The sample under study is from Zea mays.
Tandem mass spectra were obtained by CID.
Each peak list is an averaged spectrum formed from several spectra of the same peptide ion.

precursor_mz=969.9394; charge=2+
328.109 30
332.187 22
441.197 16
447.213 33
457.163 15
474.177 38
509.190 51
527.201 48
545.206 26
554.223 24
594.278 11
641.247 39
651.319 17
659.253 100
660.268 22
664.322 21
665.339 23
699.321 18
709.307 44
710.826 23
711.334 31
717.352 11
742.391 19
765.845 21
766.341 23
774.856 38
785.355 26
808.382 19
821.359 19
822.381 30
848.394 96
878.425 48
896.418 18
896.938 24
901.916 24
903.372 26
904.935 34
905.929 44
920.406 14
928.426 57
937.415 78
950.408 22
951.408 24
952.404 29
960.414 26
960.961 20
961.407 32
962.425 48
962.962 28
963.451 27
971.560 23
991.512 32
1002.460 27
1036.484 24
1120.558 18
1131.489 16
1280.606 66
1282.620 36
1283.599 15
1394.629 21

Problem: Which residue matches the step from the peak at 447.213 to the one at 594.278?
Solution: The difference is 147.065, which corresponds to phenylalanine (F), residue mass 147.068.

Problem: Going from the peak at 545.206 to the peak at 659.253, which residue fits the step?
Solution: The interval measures 114.047 and matches asparagine (N), residue mass 114.043.

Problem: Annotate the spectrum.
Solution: {"332.187": "y(3)", "447.213": "y(4)", "594.278": "y(5)", "709.307": "y(6)", "808.382": "y(7)", "937.415": "y(8)", "1036.484": "y(9)", "1280.606": "y(11)", "1394.629": "y(12)", "474.177": "b(4)", "545.206": "b(5)", "659.253": "b(6)", "903.372": "b(8)", "1002.460": "b(9)", "1131.489": "b(10)", "920.406": "y(8)-NH3", "774.856": "y(14)-H2O++", "896.418": "y(16)-H2O++", "457.163": "b(4)-NH3", "527.201": "b(5)-H2O", "641.247": "b(6)-H2O", "961.407": "precursor-NH3++", "660.268": "b(6) 13C"}

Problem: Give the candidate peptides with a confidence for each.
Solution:
- EQDTANPFVEVDFDGQK	0.99

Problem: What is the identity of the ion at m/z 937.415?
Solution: The m/z 937.415 peak is y(8), meaning the last 8 residues (EVDFDGQK), charge 1+.

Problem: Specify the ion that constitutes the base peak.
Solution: The ion observed at m/z 659.253 is b(6). It represents the first 6 residues (EQDTAN), charge 1+.

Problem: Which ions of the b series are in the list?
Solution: b4, b5, b6, b8, b9 and b10.

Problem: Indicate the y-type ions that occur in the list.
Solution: y3, y4, y5, y6, y7, y8, y9, y11 and y12.